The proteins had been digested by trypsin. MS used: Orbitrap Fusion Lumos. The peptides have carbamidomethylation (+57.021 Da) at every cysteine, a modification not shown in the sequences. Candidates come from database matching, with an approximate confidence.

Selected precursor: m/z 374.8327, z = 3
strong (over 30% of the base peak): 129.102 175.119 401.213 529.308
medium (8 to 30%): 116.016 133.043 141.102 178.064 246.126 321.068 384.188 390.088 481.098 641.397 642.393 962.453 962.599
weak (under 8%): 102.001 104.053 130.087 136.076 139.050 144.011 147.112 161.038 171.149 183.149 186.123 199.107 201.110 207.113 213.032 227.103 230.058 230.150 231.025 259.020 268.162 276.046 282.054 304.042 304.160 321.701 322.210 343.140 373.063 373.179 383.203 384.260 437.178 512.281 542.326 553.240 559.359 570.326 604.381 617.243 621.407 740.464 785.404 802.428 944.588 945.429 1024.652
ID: CCCIKPER, 0.99
Calculated mass: 1121.4780 Da | Precursor mass error: -1.5 ppm | Share of listed intensity explained: 48% | Bond coverage: 7 of 7 | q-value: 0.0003 | Neutral mass: 1121.476 Da | Residues the ladder does not order: none
Matched peaks:
401.213,y(3)
529.308,y(4)
175.119,y(1)
133.043,a(1)
321.068,b(2)
642.393,y(5)
481.098,b(3)
962.453,y(7)
384.188,y(3)-NH3
304.160,y(2)
201.110,y(3)(2+)
945.429,y(7)-NH3
227.103,PE internal
512.281,y(4)-NH3
383.203,y(3)-H2O
321.701,y(5)(2+)
802.428,y(6)
199.107,PE-CO internal